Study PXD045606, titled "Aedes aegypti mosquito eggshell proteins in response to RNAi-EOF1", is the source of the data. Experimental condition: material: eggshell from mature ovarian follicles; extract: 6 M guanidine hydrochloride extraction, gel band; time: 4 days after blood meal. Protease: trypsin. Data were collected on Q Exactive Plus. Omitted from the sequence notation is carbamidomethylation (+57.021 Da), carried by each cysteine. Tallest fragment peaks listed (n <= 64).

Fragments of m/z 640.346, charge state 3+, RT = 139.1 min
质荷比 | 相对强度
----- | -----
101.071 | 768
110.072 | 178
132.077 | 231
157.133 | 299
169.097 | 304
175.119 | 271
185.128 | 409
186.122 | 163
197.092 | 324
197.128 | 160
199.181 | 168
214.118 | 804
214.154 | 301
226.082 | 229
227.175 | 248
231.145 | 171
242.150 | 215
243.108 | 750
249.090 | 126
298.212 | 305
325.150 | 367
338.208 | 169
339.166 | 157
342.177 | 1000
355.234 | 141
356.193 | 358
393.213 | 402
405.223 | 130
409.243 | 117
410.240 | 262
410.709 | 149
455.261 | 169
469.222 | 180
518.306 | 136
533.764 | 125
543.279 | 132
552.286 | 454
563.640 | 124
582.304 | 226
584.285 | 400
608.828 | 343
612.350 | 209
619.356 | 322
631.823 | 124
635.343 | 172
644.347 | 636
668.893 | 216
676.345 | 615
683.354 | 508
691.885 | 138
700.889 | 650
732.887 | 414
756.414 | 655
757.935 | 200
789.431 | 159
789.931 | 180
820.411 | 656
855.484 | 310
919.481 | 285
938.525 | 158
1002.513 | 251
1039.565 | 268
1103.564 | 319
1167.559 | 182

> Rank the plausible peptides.
VNQLLALTM[Oxidation]VHTLFM[Oxidation]R
Certainty: confident

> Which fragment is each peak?
- immonium Q, 101.071
- immonium H, 110.072
- y1, 175.119
- a2, 186.122
- b2-NH3, 197.092
- b2, 214.118
- internal-LLA, 298.212
- b3-NH3, 325.150
- b3, 342.177
- internal-QLL, 355.234
- internal-NQL, 356.193
- y3-CH4SO, 405.223
- y6++, 410.709
- b4, 455.261
- y3, 469.222
- y4-CH4SO, 518.306
- y8++, 533.764
- y9-CH4SO++, 552.286
- y4, 582.304
- y9++, 584.285
- y5-CH4SO, 619.356
- y10-H2O++, 631.823
- y11-CH4SO++, 644.347
- y11++, 676.345
- y5, 683.354
- y12-CH4SO++, 700.889
- y12++, 732.887
- y6-CH4SO, 756.414
- y13++, 789.431
- y13++ isotope, 789.931
- y6, 820.411
- y7-CH4SO, 855.484
- y7, 919.481
- y8-CH4SO, 1002.513
- y9-CH4SO, 1103.564
- y9, 1167.559

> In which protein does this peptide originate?
Uncharacterized protein (5564679, A0A1S4F7G0), residues 446 to 461 (not unique: other genes encoding it, 1).

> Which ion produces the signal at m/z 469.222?
Peak m/z 469.222 -> y3: the last 3 residues (FMR), charge 1+.